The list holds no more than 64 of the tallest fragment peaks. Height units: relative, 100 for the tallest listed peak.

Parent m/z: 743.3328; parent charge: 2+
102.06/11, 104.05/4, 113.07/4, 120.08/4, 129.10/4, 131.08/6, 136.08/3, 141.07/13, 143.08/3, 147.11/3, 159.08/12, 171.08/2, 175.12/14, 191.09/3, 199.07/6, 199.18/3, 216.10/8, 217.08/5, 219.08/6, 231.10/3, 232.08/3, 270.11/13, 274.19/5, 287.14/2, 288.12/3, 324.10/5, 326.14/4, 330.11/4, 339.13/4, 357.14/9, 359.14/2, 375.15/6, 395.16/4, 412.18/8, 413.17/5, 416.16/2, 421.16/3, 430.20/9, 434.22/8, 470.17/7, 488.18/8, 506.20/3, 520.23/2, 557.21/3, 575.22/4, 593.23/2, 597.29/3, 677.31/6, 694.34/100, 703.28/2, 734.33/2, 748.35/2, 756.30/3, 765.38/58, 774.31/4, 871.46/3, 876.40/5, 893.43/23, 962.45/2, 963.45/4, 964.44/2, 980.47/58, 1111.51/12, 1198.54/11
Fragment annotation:
102.06  imm E
104.05  imm M
131.08  a2
136.08  imm Y
141.07  b2-H2O
159.08  b2
175.12  y1
191.09  int SM-CO
199.07  int ES-H2O
216.10  int SQ
217.08  int ES
219.08  int SM
231.10  int TE
270.11  b3-H2O
274.19  y2
287.14  int SQA
288.12  b3
324.10  int YC(cam)
357.14  b4-H2O
375.15  b4
421.16  int PYC(cam)
434.22  y3
488.18  b5-H2O
506.20  b5
520.23  int PYC(cam)V
575.22  b6-H2O
593.23  b6
597.29  y4
677.31  y5-NH3
694.34  y5
703.28  b7-H2O
734.33  prec-H2O++
748.35  y6-NH3
765.38  y6
774.31  b8-H2O
876.40  y7-NH3
893.43  y7
980.47  y8
1111.51  y9
1198.54  y10
Call: GTESMSQAPYC(cam)VR 0.99
PTMs: carbamidomethylation on C11 | Formula: C60H96N18O22S2 | Monoisotopic mass: 1484.6388 Da | From protein: 3-ketoacyl-CoA thiolase, mitochondrial (ACAA2, P42765) | Protein positions: 118-130 | Organism: Homo sapiens

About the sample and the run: Sample from Homo sapiens. Sample conditions: method: Q Exactive, LC-MS/MS. Dissociation method: HCD.